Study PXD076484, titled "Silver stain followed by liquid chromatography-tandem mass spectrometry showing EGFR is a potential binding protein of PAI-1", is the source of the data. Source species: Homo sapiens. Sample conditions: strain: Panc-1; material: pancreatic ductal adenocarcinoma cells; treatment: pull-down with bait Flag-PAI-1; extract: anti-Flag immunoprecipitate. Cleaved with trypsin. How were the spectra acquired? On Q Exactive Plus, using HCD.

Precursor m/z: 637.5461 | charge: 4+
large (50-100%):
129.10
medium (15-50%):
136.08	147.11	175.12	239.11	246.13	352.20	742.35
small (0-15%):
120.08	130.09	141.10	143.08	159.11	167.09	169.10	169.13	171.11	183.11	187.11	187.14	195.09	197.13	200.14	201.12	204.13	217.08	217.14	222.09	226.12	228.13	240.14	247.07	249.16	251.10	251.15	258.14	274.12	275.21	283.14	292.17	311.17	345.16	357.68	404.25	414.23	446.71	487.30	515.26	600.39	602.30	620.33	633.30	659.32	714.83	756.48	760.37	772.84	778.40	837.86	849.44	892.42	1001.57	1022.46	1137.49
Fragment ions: y(1)-H2O = 129.10, y(1)-NH3 = 130.09, imm(Y) = 136.08, y(1) = 147.11, b(2) = 239.11, y(4)-H2O++ = 258.14, y(2) = 275.21, b(3) = 352.20, y(3) = 404.25, b(4) = 515.26, b(5) = 602.30, y(5) = 620.33, y(11)++ = 633.30, b(6) = 659.32, y(12)++ = 714.83, b(7)-H2O = 742.35, b(7) = 760.37, y(7) = 778.40, y(14)++ = 837.86, y(9) = 1022.46, y(10) = 1137.49
Call: THIYSGTLMDYKDDEGTSEEKK - 0.99
Monoisotopic mass: 2546.1483 Da | Bond coverage: 16 of 21 | Source protein: Tyrosine-protein kinase JAK1 (JAK1, P23458) | Species: Homo sapiens | Precursor neutral mass: 2546.155 Da